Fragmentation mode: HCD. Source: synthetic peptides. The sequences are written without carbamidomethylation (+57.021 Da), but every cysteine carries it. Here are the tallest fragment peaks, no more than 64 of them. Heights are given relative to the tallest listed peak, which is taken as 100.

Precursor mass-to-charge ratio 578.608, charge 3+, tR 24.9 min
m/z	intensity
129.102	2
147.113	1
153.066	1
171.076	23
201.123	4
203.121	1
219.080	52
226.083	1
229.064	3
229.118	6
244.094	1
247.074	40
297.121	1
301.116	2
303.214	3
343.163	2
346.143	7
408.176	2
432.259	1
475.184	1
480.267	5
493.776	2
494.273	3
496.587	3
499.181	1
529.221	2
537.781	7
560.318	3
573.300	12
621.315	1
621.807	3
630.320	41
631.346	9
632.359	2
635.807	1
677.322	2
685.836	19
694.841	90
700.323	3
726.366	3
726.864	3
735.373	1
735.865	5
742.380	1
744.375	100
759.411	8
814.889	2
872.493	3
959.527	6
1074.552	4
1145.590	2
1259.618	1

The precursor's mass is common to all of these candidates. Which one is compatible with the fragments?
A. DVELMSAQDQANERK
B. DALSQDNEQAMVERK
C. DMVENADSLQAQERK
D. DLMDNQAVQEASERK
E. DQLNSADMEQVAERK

Option: C; peptide: DMVENADSLQAQERK. Matches among the b and y ions: 3 for A, 3 for B, 19 for C, 9 for D and 4 for E.

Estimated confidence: very strong, 99%
Peak annotations: y1-H2O = 129.102; y1 = 147.113; int. SL = 201.123; a2 = 219.080; int. EN-H2O = 226.083; b2-H2O = 229.064; int. VE = 229.118; int. EN = 244.094; b2 = 247.074; int. NAD = 301.116; y2 = 303.214; int. VEN = 343.163; b3 = 346.143; y3 = 432.259; b4 = 475.184; y8++ = 480.267; y13+++ = 496.587; y9++ = 537.781; y4 = 560.318; y10++ = 573.300; y11-H2O++ = 621.315; y11-NH3++ = 621.807; y11++ = 630.320; y5 = 631.346; y12-H2O++ = 685.836; y12++ = 694.841; y13-H2O++ = 735.373; y13-NH3++ = 735.865; y6-NH3 = 742.380; y13++ = 744.375; y6 = 759.411; y7 = 872.493; y8 = 959.527; y9 = 1074.552; y10 = 1145.590